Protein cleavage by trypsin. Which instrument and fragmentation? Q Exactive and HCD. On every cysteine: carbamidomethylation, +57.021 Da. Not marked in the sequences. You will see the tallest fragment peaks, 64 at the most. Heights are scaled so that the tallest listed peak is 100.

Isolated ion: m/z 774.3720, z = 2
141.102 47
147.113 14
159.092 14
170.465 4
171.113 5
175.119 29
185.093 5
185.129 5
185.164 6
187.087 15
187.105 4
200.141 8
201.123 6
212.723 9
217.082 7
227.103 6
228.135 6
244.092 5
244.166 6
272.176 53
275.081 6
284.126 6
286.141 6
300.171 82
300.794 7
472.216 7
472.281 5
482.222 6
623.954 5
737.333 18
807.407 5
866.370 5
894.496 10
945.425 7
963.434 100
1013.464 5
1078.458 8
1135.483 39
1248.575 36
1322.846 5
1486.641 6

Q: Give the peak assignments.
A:
175.119  y1+
737.333  y7+
866.370  y8+
963.434  y9+
482.222  y9++
1078.458  y10+
1135.483  y11+
1248.575  y12+
300.171  b2+
945.425  y9-H2O+
272.176  a2+
171.113  int(LG)
217.082  int(TD)
227.103  int(PE)
286.141  int(LGD)
472.216  int(WLGD)
159.092  immonium W

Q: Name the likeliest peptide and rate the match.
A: LWLGDPEGTSTTDR
Confidence: 99%
Other candidates: none

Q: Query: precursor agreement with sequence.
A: The error is +2.0 ppm relative to the theoretical m/z of 774.3705.

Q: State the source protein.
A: Peroxisomal targeting signal 1 receptor (Pex5, Q2M2R8), residues 170 to 183.